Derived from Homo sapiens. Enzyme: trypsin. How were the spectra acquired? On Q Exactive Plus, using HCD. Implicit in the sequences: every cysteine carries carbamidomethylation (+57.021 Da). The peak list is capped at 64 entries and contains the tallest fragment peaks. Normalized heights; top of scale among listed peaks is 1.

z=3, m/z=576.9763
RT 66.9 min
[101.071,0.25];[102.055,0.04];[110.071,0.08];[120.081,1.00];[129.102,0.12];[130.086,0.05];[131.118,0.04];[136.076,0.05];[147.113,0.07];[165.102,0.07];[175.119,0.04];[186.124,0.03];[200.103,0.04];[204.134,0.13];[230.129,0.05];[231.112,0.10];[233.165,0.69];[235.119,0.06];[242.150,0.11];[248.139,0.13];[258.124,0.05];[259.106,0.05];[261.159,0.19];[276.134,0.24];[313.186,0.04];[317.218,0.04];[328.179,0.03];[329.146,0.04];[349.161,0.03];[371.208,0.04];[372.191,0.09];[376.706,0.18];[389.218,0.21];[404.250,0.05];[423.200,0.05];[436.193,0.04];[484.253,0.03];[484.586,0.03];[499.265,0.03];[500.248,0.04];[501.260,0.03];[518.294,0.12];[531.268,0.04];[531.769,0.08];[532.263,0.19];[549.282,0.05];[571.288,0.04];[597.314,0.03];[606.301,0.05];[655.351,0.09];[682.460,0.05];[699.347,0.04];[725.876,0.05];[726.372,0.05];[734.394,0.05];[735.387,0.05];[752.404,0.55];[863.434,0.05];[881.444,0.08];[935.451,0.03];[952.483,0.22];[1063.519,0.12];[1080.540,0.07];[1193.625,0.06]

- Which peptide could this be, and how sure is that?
  #1 LFQFLQAEPHNSLGK [near certain]

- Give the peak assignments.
  imm F 120.081
a2 233.165
y7 752.404
imm Q 101.071
internal FQ 276.134
y9 952.483
b3 389.218
b2 261.159
y10-NH3++ 532.263
y7++ 376.706
y2 204.134
internal FQ-CO 248.139
y1-H2O 129.102
y10-NH3 1063.519
y5 518.294
internal LQ 242.150
y6 655.351
b3-NH3 372.191
y10-H2O++ 531.769
imm H 110.071
y8 881.444
y1 147.113
y10 1080.540
y11 1193.625
internal PH 235.119
y1-NH3 130.086
internal FQF 423.200
y4 404.250
y13-NH3++ 726.372
y8-H2O 863.434
y13-H2O++ 725.876
internal PHNSLG 606.301
y7-H2O 734.394
internal QA 200.103
internal PHNS 436.193
internal QAE 329.146
imm E 102.055
b3-H2O 371.208
internal LQA 313.186
y3 317.218
y11++ 597.314
y2-H2O 186.124
internal PHN 349.161
y9-NH3 935.451
y6++ 328.179

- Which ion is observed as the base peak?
  m/z 120.081 = imm F; the immonium ion of phenylalanine.